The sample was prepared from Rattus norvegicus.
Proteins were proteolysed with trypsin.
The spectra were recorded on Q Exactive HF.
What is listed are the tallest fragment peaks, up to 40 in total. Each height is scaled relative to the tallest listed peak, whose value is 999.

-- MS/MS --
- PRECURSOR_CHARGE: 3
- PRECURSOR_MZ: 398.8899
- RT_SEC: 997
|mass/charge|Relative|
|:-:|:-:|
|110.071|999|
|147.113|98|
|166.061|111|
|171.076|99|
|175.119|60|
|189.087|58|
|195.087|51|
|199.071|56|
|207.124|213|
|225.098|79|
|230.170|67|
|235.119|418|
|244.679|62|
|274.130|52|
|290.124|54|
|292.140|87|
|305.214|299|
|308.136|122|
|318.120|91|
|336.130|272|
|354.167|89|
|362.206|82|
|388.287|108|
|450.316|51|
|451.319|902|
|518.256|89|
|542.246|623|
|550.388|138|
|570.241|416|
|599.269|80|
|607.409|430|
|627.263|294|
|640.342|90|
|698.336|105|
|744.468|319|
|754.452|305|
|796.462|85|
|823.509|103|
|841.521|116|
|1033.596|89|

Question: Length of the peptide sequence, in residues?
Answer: The peptide is 8 residues long.

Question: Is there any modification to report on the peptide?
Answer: Yep: a TMTpro tag on K8.

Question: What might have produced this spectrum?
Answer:
1) ESHPHGVK(tmtpro): 99%

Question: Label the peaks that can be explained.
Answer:
  451.319 y1
  550.388 y2
  607.409 y3
  744.468 y4
  841.521 y5
  199.071 b2-18
  336.130 b3-18
  570.241 b5-18
  627.263 b6-18
  189.087 a2
  195.087 internal HG
  207.124 internal HP-28
  225.098 internal SH
  235.119 internal HP
  292.140 internal PHG
  110.071 immonium H
  305.214 tag ion

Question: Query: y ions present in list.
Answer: y1, y2, y3, y4 and y5.